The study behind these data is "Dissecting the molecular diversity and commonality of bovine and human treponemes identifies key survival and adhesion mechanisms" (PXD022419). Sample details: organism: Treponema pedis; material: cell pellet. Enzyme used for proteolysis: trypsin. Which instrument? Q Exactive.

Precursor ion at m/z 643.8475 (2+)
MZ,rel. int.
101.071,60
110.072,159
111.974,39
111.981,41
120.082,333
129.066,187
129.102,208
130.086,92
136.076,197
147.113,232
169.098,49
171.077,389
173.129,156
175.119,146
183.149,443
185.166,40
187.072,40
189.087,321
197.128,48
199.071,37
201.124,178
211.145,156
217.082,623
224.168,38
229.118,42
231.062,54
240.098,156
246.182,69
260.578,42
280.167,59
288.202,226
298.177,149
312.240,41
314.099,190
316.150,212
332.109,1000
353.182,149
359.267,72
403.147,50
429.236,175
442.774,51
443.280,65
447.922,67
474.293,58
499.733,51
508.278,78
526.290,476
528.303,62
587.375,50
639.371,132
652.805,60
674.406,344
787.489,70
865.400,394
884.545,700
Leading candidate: TDDAPISLDLVK
Estimated confidence: 0.99
Chemical formula: C56H95N13O21; Backbone bonds with an ion: 10 of 11; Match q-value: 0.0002; Protein: Lipoprotein (TPE_0614, S5ZSP2); Protein positions: 272-283; Observed mass: 1285.680 Da; Residues whose order the peaks leave open: T1-D2
Peaks accounted for: {"129.102": "y1-H2O", "130.086": "y1-NH3", "147.113": "y1", "169.098": "int. AP", "173.129": "int. IS-CO", "183.149": "int. PI-CO", "187.072": "int. DA", "189.087": "a2", "199.071": "b2-H2O", "201.124": "int. IS", "211.145": "int. PI", "217.082": "b2", "229.118": "int. LD", "231.062": "int. DD", "246.182": "y2", "280.167": "int. PIS-H2O", "298.177": "int. PIS", "314.099": "b3-H2O", "316.150": "int. SLD", "332.109": "b3", "359.267": "y3", "403.147": "b4", "429.236": "int. ISLD", "442.774": "y8(2+)", "474.293": "y4", "526.290": "int. PISLD", "587.375": "y5", "639.371": "int. PISLDL", "674.406": "y6", "787.489": "y7", "884.545": "y8"}